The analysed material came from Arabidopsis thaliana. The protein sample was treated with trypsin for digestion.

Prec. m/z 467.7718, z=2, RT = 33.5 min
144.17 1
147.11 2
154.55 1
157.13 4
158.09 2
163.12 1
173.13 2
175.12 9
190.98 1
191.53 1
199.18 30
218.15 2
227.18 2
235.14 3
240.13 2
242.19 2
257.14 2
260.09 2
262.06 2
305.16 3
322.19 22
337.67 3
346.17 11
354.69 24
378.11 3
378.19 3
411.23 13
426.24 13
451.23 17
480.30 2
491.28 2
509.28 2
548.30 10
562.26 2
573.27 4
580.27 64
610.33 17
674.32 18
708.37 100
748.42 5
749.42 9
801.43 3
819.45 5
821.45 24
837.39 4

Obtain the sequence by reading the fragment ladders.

A precursor at m/z 467.7718 with charge 2+ means a neutral mass of 933.529 Da.

y-ion series, C-terminus onward, starting at 19.018 (water plus a proton):
y1 175.12: +156.10 = R
y2 322.19: +147.07 = F
y3 451.23: +129.04 = E
y4 580.27: +129.04 = E
y5 708.37: +128.10 = K
y6 821.45: +113.08 = L/I
Taking the last y ion from MH+ leaves 113.09 = L/I

The spectrum matches LLKEEFR, whose calculated mass is 933.528 Da. Telling L from I takes more than these masses.

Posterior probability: 0.99
Peak assignments: 175.12 (y1) | 322.19 (y2) | 451.23 (y3) | 580.27 (y4) | 708.37 (y5) | 354.69 (y5²⁺) | 821.45 (y6) | 411.23 (y6²⁺) | 227.18 (b2) | 158.09 (y1-NH3) | 305.16 (y2-NH3) | 562.26 (y4-H2O) | 346.17 (y5-NH3²⁺) | 199.18 (a2) | 242.19 (internal LK)